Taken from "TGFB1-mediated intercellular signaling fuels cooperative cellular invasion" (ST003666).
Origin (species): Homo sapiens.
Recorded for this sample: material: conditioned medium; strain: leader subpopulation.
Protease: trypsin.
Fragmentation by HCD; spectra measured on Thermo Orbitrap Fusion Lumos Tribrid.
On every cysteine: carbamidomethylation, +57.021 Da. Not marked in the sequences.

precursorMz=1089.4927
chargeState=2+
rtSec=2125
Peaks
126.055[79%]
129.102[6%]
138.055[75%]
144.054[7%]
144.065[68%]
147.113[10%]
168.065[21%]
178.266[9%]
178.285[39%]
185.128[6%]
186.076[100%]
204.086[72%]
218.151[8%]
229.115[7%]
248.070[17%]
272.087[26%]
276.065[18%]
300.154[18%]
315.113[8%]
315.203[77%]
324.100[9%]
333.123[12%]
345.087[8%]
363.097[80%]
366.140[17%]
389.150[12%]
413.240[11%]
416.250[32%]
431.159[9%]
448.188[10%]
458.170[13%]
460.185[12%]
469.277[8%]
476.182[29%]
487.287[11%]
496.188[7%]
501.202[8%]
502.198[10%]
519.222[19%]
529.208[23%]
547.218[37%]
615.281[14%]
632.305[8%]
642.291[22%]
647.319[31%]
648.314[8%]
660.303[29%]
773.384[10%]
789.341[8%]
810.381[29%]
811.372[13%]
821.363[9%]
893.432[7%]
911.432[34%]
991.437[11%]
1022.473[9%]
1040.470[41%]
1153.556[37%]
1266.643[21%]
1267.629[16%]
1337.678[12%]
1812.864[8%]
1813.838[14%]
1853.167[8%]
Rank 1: SCDLALLETYCATPAK with O-linked sugar of composition HexNAc1Hex1 (+365.132 Da) (unlocalised) - fairly high
Precursor neutral mass: 2176.971 Da
Fragment annotation: y1 147.113; y2 218.151; y3 315.203; y4 416.250; y5 487.287; y6 647.319; y7 810.381; y8 911.432; y9 1040.470; y10 1153.556; y11 1266.643; y12 1337.678; b2 248.070; b3 363.097; b4 476.182; b5 547.218; b6 660.303; b7 773.384; y1-H2O 129.102; y5-H2O 469.277; b3-H2O 345.087; b4-H2O 458.170; b5-H2O 529.208; b6-H2O 642.291; a4 448.188; a5 519.222; a6 632.305; HexNAc fragment 138.055; HexNAc fragment 144.065; HexNAc-2H2O 168.065; HexNAc-H2O 186.076; HexNAc 204.086; HexHexNAc 366.140; Y0 1812.864; internal LA 185.128; internal CD 276.065; internal DLA 300.154; internal CAT-H2O 315.113; internal YC 324.100; internal CAT 333.123; internal CDL 389.150; internal DLAL 413.240; internal CDLA 460.185; internal TYCA 496.188